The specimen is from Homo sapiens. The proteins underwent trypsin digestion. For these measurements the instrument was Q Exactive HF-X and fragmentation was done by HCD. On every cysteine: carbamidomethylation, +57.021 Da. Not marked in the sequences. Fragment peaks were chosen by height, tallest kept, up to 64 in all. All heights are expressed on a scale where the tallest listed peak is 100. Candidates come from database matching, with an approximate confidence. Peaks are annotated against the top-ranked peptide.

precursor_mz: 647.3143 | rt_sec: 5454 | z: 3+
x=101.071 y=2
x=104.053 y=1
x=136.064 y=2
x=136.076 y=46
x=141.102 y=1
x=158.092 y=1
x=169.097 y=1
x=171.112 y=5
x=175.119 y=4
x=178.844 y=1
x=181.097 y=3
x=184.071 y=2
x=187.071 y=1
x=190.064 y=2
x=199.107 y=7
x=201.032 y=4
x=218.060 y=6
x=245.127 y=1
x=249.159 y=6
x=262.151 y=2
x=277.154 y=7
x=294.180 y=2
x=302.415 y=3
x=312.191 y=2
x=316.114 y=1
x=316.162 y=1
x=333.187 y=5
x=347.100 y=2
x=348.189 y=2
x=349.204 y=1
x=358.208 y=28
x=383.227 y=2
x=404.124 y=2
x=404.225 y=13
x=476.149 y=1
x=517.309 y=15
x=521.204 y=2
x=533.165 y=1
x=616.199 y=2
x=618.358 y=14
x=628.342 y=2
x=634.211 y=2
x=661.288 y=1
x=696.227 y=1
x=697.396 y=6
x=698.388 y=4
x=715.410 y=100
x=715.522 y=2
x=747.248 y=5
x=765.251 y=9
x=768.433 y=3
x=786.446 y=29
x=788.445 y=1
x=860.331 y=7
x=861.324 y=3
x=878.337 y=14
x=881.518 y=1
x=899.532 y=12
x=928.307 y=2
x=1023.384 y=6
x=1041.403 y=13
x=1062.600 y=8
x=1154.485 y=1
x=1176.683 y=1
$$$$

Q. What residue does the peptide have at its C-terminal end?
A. The residue is arginine (R).

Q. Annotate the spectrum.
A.
* 175.119 = y1 +R
* 262.151 = y2 +S
* 333.187 = y3 +A
* 404.225 = y4 +A
* 517.309 = y5 +L
* 618.358 = y6 +T
* 715.410 = y7 +P
* 358.208 = y7^2
* 786.446 = y8 +A
* 899.532 = y9 +L
* 1062.600 = y10 +Y
* 218.060 = b2 +GC
* 404.124 = b4 +GE
* 533.165 = b5 +Q[Deamidated]
* 634.211 = b6 +T
* 765.251 = b7 +M
* 878.337 = b8 +I
* 1041.403 = b9 +Y
* 1154.485 = b10 +L
* 158.092 = y1-NH3
* 245.127 = y2-NH3
* 316.162 = y3-NH3
* 697.396 = y7-H2O
* 698.388 = y7-NH3
* 349.204 = y7-H2O^2
* 768.433 = y8-H2O
* 881.518 = y9-H2O
* 616.199 = b6-H2O
* 747.248 = b7-H2O
* 860.331 = b8-H2O
* 1023.384 = b9-H2O
* 190.064 = a2
* 141.102 = int. AP-CO
* 169.097 = int. AP
* 171.112 = int. PT-CO
* 181.097 = int. PT-H2O
* 187.071 = int. GE
* 199.107 = int. PT
* 249.159 = int. IY-CO
* 277.154 = int. IY
* 294.180 = int. PTL-H2O
* 312.191 = int. PTL
* 316.114 = int. GEQ[Deamidated]
* 347.100 = int. CGE
* 348.189 = int. YLA
* 383.227 = int. LAPT
* 104.053 = Imm-M
* 136.076 = Imm-Y

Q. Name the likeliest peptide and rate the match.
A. GCGEQ[Deamidated]TMIYLAPTLAASR 0.98

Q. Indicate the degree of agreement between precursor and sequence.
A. Computed m/z 647.3133, giving +1.6 ppm error.

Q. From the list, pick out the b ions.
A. b2, b4, b5, b6, b7, b8, b9 and b10.